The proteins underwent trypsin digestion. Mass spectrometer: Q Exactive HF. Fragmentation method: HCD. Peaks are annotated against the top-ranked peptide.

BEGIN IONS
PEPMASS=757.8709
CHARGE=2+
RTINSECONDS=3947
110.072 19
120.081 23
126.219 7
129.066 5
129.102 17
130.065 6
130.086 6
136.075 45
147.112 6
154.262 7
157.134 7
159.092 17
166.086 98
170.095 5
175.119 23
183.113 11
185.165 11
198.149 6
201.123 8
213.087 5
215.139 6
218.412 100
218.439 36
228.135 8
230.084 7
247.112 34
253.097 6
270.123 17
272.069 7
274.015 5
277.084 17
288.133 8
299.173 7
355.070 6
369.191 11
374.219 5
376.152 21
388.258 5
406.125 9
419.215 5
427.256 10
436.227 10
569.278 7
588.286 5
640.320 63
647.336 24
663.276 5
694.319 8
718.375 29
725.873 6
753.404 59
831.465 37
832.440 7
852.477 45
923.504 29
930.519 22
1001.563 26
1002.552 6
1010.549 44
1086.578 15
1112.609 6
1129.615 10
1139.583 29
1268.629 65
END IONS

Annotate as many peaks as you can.
175.12: y(1) +R
436.23: y(3) +FN
640.32: y(5) +GF
753.40: y(6) +L
852.48: y(7) +V
923.50: y(8) +A
1010.55: y(9) +S
1139.58: y(10) +E
1268.63: y(11) +E
247.11: b(2) +VM(+15.99)
376.15: b(3) +E
663.28: b(6) +ESA
183.11: b(2)-CH4SO
725.87: precursor-CH4SO++
406.13: int M(+15.99)EE
120.08: imm. F

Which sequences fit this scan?
VM(+15.99)EESAVLGFFNR
Probability correct: 0.99
Not ruled out: none

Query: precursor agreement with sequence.
The deviation from the calculated m/z of 757.8690 is +2.5 ppm.

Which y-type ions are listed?
y1, y3, y5, y6, y7, y8, y9, y10 and y11.

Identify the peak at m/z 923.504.
At m/z 923.504: y(8), corresponding to the last 8 residues (AVLGFFNR), charge 1+.